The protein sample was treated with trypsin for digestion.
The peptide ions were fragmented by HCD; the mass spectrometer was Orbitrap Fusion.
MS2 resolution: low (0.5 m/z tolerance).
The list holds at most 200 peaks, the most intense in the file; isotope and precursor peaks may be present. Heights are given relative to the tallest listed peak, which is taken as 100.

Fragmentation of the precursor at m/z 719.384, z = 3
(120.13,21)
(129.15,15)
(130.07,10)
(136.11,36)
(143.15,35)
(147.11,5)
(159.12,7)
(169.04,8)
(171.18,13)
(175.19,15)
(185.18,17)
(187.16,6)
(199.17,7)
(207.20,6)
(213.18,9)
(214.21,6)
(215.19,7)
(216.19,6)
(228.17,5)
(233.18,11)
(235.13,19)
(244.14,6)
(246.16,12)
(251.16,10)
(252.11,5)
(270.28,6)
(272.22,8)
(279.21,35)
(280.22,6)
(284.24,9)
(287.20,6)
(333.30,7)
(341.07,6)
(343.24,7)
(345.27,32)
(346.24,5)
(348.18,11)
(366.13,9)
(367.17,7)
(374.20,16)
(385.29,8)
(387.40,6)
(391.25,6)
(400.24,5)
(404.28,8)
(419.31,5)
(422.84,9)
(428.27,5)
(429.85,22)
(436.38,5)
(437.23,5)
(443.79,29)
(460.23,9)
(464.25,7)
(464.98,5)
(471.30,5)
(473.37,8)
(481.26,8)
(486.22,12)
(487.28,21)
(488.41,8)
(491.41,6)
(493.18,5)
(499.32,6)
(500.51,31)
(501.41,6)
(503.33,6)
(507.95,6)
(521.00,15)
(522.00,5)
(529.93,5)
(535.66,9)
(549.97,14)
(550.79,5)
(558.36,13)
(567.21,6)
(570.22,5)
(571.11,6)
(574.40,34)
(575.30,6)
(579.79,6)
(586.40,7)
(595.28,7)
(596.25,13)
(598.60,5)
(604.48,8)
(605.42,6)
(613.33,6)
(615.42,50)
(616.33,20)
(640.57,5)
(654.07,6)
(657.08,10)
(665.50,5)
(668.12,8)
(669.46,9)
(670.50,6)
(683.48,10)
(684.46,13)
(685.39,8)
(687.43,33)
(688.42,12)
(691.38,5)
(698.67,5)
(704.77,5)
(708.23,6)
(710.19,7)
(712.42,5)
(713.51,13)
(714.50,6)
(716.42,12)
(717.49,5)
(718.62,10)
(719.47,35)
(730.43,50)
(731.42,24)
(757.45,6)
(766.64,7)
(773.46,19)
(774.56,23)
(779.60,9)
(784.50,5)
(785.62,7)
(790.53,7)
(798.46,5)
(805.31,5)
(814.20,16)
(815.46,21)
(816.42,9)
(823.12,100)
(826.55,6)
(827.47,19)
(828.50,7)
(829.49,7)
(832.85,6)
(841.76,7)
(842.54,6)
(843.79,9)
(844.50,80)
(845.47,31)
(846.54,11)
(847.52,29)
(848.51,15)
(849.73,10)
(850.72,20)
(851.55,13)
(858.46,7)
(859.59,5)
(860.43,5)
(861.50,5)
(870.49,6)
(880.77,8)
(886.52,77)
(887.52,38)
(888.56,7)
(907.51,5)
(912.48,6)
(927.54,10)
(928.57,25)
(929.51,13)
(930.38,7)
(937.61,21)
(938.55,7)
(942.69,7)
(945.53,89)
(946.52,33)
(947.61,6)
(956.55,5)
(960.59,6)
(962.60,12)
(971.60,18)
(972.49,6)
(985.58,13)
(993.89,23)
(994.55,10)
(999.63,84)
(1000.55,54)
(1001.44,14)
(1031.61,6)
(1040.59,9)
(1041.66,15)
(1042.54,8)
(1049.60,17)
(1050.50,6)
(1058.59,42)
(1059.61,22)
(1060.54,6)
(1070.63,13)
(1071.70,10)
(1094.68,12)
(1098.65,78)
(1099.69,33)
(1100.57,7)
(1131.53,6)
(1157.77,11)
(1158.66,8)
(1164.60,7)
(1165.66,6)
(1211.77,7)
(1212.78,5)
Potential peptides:
1. LDRDSEGLLVLTNDGALQAR 0.99
Formula: C90H154N28O33
Calculated monoisotopic mass: 2155.1233 Da
Matched intensity: 39%
Bonds covered: 15 of 19
Fragment assignments: {"175.19": "y1", "246.16": "y2", "374.20": "y3", "487.28": "y4", "558.36": "y5", "615.42": "y6", "730.43": "y7", "844.50": "y8", "422.84": "y8²⁺", "945.53": "y9", "473.37": "y9²⁺", "1058.59": "y10", "1157.77": "y11", "385.29": "b3", "716.42": "b6", "773.46": "b7", "443.79": "b8²⁺", "999.63": "b9", "500.51": "b9²⁺", "1098.65": "b10", "549.97": "b10²⁺", "1211.77": "b11", "657.08": "b12²⁺", "827.47": "y8-NH3", "927.54": "y9-H2O", "971.60": "a9", "886.52": "b8 or y17²⁺", "488.41": "y4 isotope", "616.33": "y6 isotope", "717.49": "b6 isotope", "731.42": "y7 isotope", "828.50": "y8-NH3 isotope", "845.47": "y8 isotope", "946.52": "y9 isotope", "1000.55": "b9 isotope", "1059.61": "y10 isotope", "1099.69": "b10 isotope", "1158.66": "y11 isotope", "1212.78": "b11 isotope"}